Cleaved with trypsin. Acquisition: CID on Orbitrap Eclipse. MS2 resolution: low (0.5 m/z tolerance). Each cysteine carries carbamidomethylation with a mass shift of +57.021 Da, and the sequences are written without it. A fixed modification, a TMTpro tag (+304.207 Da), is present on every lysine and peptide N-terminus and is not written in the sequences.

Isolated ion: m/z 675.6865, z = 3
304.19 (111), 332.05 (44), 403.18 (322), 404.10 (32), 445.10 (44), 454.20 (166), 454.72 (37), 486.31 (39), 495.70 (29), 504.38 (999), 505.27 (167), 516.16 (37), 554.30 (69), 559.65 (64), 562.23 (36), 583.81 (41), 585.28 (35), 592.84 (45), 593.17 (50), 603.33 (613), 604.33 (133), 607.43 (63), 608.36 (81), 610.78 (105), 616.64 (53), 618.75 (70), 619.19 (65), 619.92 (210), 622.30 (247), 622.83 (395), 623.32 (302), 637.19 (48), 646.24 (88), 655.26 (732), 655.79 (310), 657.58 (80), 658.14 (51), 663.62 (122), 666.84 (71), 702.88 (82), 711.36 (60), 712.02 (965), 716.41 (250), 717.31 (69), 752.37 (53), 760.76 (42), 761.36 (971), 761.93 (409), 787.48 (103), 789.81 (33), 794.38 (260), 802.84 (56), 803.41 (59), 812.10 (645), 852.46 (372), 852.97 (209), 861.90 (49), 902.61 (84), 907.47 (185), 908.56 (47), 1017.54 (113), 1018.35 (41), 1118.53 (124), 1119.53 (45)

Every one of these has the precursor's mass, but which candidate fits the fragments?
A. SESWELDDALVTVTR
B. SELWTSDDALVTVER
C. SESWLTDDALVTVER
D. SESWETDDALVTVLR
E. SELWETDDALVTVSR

C fits best. A count of matched b and y ions gives 4 for A, 8 for B, 14 for C, 3 for D and 1 for E.

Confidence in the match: 0.99
Peak labels:
y4 504.38
b11(2+) 761.36
b10(2+) 712.02
b9(2+) 655.26
b12(2+) 812.10
y5 603.33
b13-18(2+) 852.46
y3 403.18
b4 794.38
y6 716.41
b8(2+) 619.92
b5 907.47
y4 iso1 505.27
b5(2+) 454.20
y5 iso1 604.33
y10 1118.53
y9 1017.54
y2 304.19
b8-18(2+) 610.78
y7 787.48
b9-18(2+) 646.24
y8 902.61
b10-18(2+) 702.88
b3 608.36
y6 iso1 717.31
b5 iso1 908.56
y10 iso1 1119.53
y9 iso1 1018.35
y4-18 486.31
b7(2+) 562.23
y5-18 585.28
y3 iso1 404.10